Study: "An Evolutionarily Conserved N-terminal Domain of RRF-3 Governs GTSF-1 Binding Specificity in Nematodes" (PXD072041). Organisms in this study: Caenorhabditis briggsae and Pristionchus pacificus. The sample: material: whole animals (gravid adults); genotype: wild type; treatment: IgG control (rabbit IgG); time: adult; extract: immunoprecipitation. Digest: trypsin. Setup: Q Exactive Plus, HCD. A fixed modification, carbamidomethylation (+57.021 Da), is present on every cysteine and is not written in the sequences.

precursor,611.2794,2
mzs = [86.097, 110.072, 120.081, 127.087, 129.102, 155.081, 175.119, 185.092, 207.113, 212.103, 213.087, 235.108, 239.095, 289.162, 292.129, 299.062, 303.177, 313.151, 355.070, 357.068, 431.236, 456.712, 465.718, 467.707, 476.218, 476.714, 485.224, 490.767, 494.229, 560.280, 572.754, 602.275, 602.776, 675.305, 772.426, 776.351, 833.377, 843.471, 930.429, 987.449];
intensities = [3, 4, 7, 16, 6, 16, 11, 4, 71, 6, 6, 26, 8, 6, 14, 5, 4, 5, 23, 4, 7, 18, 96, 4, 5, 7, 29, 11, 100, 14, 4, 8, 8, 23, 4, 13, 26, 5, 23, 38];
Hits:
#1 SFGPGTDEQQR [0.99]
Modified residues: none
Molecular formula: C50H76N16O20
Calculated monoisotopic mass: 1220.5422 Da
Precursor error: +1.7 ppm
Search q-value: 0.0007
Stretches of unproven order: S1-F2
Ion assignments: [(494.229, "y9^2+"), (465.718, "y8^2+"), (207.113, "a2"), (987.449, "y9"), (485.224, "y9-H2O^2+"), (833.377, "y7"), (235.108, "b2"), (930.429, "y8"), (675.305, "y5"), (456.712, "y8-H2O^2+"), (127.087, "internal GP-CO"), (155.081, "internal GP"), (292.129, "b3"), (560.280, "y4"), (776.351, "y6"), (175.119, "y1"), (602.776, "parent-H2O^2+ isotope"), (602.275, "parent-H2O^2+"), (120.081, "imm(F)"), (431.236, "y3"), (212.103, "internal GPG"), (313.151, "internal GPGT"), (303.177, "y2")]